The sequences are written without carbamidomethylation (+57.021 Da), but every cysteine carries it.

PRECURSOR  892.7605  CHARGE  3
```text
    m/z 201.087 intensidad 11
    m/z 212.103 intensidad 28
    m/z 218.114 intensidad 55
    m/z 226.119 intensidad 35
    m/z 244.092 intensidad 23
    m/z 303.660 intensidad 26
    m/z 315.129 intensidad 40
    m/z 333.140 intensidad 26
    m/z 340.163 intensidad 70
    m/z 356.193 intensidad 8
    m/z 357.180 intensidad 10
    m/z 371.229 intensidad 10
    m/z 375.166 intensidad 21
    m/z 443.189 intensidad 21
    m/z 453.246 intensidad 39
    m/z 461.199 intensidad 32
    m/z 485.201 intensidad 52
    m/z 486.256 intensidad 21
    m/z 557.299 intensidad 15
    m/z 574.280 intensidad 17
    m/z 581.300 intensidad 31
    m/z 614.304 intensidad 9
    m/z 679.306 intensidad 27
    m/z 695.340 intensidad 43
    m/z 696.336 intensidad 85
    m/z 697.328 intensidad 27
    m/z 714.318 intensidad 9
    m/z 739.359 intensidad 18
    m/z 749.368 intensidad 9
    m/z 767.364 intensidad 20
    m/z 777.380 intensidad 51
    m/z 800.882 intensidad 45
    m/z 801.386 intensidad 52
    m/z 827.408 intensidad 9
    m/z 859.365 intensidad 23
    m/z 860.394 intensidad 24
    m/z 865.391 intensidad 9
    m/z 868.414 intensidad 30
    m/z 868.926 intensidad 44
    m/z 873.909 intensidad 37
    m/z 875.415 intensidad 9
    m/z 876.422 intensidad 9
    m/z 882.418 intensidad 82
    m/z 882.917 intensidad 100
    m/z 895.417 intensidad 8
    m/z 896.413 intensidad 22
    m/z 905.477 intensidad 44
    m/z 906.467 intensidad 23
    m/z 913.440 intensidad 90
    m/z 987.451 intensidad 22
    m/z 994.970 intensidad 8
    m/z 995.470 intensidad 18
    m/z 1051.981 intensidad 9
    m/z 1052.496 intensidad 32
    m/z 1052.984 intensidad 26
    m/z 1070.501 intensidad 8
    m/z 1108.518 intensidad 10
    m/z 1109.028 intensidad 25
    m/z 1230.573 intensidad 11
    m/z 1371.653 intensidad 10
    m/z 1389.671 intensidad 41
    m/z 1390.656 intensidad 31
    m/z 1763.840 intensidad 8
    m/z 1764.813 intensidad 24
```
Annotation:
- 218.11: y2 +AQ
- 333.14: y3 +D
- 461.20: y4 +Q
- 574.28: y5 +L
- 913.44: y8 +PQN
- 371.23: b3 +KLE
- 486.26: b4 +D
- 557.30: b5 +A
- 614.30: b6 +G
- 777.38: b7 +Y
- 905.48: b8 +K
- 453.25: b8^2+
- 1389.67: b13
- 695.34: b13^2+
- 800.88: b15^2+ +PN
- 1763.84: b16 +Y
- 882.42: b16^2+
- 994.97: b18^2+ +PQ
- 1051.98: b19^2+ +N
- 1108.52: b20^2+ +L
- 201.09: y2-NH3
- 315.13: y3-H2O
- 443.19: y4-H2O
- 895.42: y8-H2O
- 896.41: y8-NH3
- 1371.65: b13-H2O
- 873.91: b16-NH3^2+
- 212.10: int. PN
- 226.12: int. PQ
- 244.09: int. QD
- 340.16: int. PQN
- 356.19: int. QNL
- 357.18: int. LQD
- 375.17: int. PNY
- 485.20: int. PSAND
- 696.34: int. PQNLQD
- 714.32: int. PNYPQN
- 801.39: b15^2+ M+1
- 882.92: b16^2+ M+1
- 995.47: b18^2+ M+1
- 1109.03: b20^2+ M+1
Best hit: KLEDAGYKPSANDPNYPQNLQDAQ
Est. probability: 99%
PTMs: none; Formula: C115H174N32O42; Theoretical neutral mass: 2675.2463 Da; Error: +5.0 ppm; Peptide ends: one end was not made by the enzyme; Order not fixed by the main ion series: K1-E3, P9-D13, P14-N15, P17-Q18, A23-Q24

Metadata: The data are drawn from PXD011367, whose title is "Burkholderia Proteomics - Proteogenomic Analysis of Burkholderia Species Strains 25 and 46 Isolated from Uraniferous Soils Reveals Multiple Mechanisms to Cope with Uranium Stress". Biological source: Burkholderia sp. H5.7(2011). The sample: strain: SRS-46; genome: SAMN08567954; material: cells; treatment: uranyl nitrate; dose: 1000 µM uranium; time: 1 day; medium: 4 M medium with 0.04% yeast extract. Enzymatic digestion was performed using trypsin. Instrument: Q Exactive.